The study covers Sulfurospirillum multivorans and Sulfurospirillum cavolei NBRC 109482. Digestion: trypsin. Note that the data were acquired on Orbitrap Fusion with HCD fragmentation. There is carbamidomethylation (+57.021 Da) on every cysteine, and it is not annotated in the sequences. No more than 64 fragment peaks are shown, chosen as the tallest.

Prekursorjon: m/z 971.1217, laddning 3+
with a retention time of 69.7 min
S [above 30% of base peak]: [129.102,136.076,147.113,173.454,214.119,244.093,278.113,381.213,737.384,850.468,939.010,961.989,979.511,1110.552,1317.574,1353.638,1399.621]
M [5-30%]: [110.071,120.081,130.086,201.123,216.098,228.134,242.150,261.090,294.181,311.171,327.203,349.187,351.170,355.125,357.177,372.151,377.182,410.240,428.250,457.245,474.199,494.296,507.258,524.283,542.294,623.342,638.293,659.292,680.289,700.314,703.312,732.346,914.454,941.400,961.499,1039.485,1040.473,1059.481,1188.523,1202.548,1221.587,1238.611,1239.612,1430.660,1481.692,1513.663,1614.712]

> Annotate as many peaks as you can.
147.113: y1 +K, 294.181: y2 +F, 381.213: y3 +S, 494.296: y4 +I, 623.342: y5 +E, 737.384: y6 +N, 850.468: y7 +I, 979.511: y8 +E, 1110.552: y9 +M, 1238.611: y10 +Q, 1353.638: y11 +D, 1481.692: y12 +Q, 278.113: b3 +GGY, 377.182: b4 +V, 638.293: b6 +NF, 1039.485: b10, 1202.548: b11 +Y, 1317.574: b12 +D, 659.292: b12++, 1430.660: b13 +I, 129.102: y1-H2O, 130.086: y1-NH3, 961.499: y8-H2O, 1221.587: y10-NH3, 732.346: y12-H2O++, 474.199: b5-NH3, 349.187: a4, 201.123: IS internal, 214.119: VN internal, 216.098: QD-CO internal, 228.134: IN internal, 242.150: IQ internal, 244.093: QD internal, 261.090: ME internal, 357.177: DIQ internal, 372.151: QDQ internal, 120.081: imm F, 136.076: imm Y, 1239.612: y10 iso1

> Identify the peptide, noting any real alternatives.
GGYVNFDKGTYDIQDQMEINEISFK [99%]